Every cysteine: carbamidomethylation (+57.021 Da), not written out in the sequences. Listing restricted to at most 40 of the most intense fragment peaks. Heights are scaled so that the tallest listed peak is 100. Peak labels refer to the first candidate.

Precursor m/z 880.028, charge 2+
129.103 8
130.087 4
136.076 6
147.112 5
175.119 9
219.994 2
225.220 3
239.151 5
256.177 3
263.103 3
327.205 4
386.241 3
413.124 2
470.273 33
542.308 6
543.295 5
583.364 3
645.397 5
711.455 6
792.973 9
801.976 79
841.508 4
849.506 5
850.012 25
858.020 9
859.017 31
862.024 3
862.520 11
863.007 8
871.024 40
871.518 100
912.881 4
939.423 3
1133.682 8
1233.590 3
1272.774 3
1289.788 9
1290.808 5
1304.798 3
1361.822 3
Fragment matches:
ion	m/z
y1	175.119
y7	711.455
y12	1289.788
y12^2	645.397
b2	256.177
b4	470.273
b5	583.364
b15^2	792.973
y12-NH3	1272.774
b2-NH3	239.151
precursor-H2O^2	871.024
precursor-NH3^2	871.518
Plausible peptides: {"VRVDIHTARPGIVIGR": "probable"}
PTMs: none
Theoretical neutral mass: 1758.0377 Da
Matched intensity: 47%
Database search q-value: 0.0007
Taxon: Streptomyces peucetius
Measured neutral mass: 1758.041 Da
Order not shown by the fragments: V1-R2, V3-D4, H6-R9, P10-G15

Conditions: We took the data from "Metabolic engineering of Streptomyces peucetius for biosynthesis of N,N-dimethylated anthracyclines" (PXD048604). Sample from Streptomyces peucetius subsp. caesius. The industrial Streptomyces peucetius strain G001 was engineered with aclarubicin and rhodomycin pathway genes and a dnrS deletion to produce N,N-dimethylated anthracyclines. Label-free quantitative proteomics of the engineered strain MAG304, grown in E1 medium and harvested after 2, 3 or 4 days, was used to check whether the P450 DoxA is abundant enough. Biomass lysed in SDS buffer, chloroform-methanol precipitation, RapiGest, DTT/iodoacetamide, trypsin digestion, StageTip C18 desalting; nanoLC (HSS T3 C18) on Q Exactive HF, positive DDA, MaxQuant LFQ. Proteolysis was carried out with trypsin. Recorded with HCD fragmentation (instrument: Q Exactive HF).